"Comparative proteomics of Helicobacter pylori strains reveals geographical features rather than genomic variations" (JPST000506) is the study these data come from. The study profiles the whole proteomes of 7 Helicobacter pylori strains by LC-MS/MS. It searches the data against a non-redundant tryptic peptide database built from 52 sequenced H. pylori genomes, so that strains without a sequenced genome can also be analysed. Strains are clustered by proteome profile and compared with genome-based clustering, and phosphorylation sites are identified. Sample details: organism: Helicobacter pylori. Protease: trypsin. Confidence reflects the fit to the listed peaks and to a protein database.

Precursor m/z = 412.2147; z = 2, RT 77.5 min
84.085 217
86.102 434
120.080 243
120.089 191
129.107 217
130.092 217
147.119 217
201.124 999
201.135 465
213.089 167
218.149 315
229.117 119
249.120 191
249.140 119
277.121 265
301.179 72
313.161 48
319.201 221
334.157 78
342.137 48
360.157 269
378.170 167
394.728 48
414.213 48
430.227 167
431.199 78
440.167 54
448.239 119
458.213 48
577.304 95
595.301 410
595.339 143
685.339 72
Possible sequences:
* DLFETAK | highly likely
Formula: C37H58N8O13
Calculated mass: 822.4123 Da
Share of listed intensity explained: 41%
Bonds covered: 4 of 6
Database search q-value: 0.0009
From protein: ATP-dependent zinc metalloprotease FtsH (ftsH, P71408)
Species: Helicobacter pylori
Ion assignments: 218.15 [y2], 319.20 [y3], 448.24 [y4], 595.30 [y5], 229.12 [b2], 430.23 [y4-H2O], 577.30 [y5-H2O], 201.12 [a2], 120.08 [F immonium]